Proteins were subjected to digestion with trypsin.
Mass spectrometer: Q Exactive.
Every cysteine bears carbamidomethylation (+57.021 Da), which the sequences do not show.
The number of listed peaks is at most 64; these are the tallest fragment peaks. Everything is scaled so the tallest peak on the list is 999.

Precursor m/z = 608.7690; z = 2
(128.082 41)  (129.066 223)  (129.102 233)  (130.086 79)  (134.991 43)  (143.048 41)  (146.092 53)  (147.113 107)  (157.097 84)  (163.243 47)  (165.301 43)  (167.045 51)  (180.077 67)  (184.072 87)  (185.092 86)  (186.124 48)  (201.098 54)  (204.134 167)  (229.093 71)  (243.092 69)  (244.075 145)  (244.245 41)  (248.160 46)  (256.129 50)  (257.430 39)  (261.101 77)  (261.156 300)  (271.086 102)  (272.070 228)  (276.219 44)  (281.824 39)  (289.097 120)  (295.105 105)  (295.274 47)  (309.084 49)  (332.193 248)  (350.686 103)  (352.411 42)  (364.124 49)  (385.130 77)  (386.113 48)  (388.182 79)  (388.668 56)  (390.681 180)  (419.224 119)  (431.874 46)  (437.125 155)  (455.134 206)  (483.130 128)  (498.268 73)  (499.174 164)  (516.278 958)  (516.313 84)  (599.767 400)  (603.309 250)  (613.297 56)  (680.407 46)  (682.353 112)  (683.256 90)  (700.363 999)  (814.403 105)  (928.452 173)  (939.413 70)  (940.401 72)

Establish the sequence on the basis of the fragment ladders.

Precursor at m/z 608.7690 and 2+, hence neutral mass 1215.523 Da.

y series | from C-terminus | start H2O + H+ (19.018):
y1 147.113: +128.095 = K
y2 204.134: +57.021 = G
y3 261.156: +57.022 = G
y4 332.193: +71.037 = A
y5 419.224: +87.031 = S
y6 516.278: +97.054 = P
y7 603.309: +87.031 = S
y8 700.363: +97.054 = P
y9 814.403: +114.040 = N
y10 928.452: +114.049 = N
Step from the last y ion to MH+: 288.08 = a gap that may be C(+57.02) + Q (this step gives no order)

From these steps alone: <gap 288.08>NNPSPSAGGK.

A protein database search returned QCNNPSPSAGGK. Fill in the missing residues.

The gap of 288.08 is QC(+57.02), calculated 288.089.
Whole peptide: calculated 1215.530 Da, measured 1215.523.

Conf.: strong, 90%
Peak identities:
internal-AG 129.07
y1-H2O 129.10
y1-NH3 130.09
y1 147.11
internal-PS-CO 157.10
internal-PS 185.09
y2-H2O 186.12
internal-NN-CO 201.10
y2 204.13
internal-NN 229.09
internal-PSA 256.13
a2 261.10
y3 261.16
b2-H2O 271.09
b2-NH3 272.07
b2 289.10
y4 332.19
y8++ 350.69
b3-H2O 385.13
b3-NH3 386.11
y5 419.22
y6-H2O 498.27
b4-H2O 499.17
y6 516.28
p-H2O++ 599.77
y7 603.31
y8-H2O 682.35
b6-H2O 683.26
y8 700.36
y9 814.40
y10 928.45